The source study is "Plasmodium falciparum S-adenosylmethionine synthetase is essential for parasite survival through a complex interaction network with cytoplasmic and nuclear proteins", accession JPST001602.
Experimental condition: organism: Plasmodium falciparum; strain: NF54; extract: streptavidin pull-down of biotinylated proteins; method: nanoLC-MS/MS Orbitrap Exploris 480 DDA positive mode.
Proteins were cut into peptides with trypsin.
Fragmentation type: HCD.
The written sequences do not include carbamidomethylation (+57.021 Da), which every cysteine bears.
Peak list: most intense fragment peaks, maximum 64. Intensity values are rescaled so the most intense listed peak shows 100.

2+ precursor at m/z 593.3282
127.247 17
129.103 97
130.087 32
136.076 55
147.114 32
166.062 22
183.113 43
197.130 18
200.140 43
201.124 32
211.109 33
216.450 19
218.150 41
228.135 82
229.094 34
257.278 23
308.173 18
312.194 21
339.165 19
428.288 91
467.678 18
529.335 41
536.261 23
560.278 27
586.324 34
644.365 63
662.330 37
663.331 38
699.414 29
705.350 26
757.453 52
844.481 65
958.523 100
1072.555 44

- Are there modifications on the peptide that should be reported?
  No.

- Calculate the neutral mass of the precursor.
  Taking the proton mass 1.00728 off the m/z and then multiplying by 2 gives 1184.642 Da.

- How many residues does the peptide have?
  Its length is 11 residues.

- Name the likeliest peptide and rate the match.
  INNSLDTPIAK (0.99)

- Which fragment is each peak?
  958.523 y9, 129.103 y1-18, 428.288 y4, 228.135 b2, 844.481 y8, 644.365 y6, 757.453 y7, 1072.555 y10, 200.140 a2, 218.150 y2, 529.335 y5, 229.094 int(NN), 211.109 b2-17, 201.124 y2-17, 147.114 y1, 130.087 y1-17, 312.194 int(TPI)

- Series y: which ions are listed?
  y1, y2, y4, y5, y6, y7, y8, y9 and y10.

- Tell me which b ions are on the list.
  b2.

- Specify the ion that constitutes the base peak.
  The m/z 958.523 peak is y9, meaning the last 9 residues (NSLDTPIAK), charge 1+.